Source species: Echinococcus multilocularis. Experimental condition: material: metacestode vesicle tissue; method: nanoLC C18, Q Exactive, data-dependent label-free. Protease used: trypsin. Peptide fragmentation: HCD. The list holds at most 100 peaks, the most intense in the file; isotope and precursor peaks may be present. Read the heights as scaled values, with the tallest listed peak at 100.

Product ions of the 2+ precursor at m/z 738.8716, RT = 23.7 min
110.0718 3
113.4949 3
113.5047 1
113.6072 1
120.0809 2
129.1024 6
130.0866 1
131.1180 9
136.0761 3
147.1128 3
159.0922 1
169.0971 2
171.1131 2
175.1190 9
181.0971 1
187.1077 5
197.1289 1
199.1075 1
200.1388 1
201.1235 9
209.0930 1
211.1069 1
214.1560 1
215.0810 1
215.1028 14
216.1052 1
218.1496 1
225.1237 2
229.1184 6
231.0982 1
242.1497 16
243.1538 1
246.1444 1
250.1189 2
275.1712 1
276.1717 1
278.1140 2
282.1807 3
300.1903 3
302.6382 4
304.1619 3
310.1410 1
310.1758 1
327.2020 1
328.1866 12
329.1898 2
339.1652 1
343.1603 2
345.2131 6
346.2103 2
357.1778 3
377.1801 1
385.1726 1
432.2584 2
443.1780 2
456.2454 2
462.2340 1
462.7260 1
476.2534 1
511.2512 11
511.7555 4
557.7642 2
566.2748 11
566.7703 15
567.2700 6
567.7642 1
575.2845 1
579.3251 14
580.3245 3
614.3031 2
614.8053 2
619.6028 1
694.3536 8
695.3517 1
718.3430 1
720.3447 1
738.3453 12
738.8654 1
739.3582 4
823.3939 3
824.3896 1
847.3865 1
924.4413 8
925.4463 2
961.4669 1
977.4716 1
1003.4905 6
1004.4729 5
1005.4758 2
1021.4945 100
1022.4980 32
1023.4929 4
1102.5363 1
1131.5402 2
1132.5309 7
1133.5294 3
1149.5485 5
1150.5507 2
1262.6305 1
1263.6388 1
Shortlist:
  VDIQPTEDFKER - 99%
PTMs: none | Monoisotopic mass: 1475.7256 Da | Explained intensity: 78% | Cleavages seen: 10 of 11
Matched peaks:
mz,ion
1021.4945,y8
1022.4980,y8 M+1
242.1497,internal IQ
566.7703,y9-NH3²⁺
215.1028,b2
579.3251,y4
328.1866,b3
566.2748,y9-H2O²⁺
511.2512,y8²⁺
175.1190,y1
201.1235,internal DI-CO
694.3536,y5
924.4413,y7
1132.5309,y9-NH3
229.1184,internal DI
1003.4905,y8-H2O
567.2700,y9-NH3²⁺ M+1
1004.4729,y8-NH3
1149.5485,y9
187.1077,a2
1023.4929,y8 M+2
511.7555,y8²⁺ M+1
823.3939,y6
357.1778,internal DIQ
580.3245,y4 M+1
300.1903,a3
304.1619,y2
1133.5294,y9-NH3 M+1
443.1780,internal PTED
456.2454,b4
432.2584,y3
925.4463,y7 M+1
1150.5507,y9 M+1
120.0809,Imm-F
329.1898,b3 M+1
171.1131,internal PT-CO
1131.5402,y9-H2O
1005.4758,y8-NH3 M+1
462.7260,y7²⁺
718.3430,internal PTEDFK
695.3517,y5 M+1
181.0971,internal PT-H2O
199.1075,internal PT
243.1538,internal IQ M+1
214.1560,internal IQ-CO
216.1052,b2 M+1
276.1717,internal FK
310.1758,b3-H2O
738.8654,p²⁺
575.2845,y9²⁺
1263.6388,y10 M+1
1262.6305,y10
231.0982,internal TE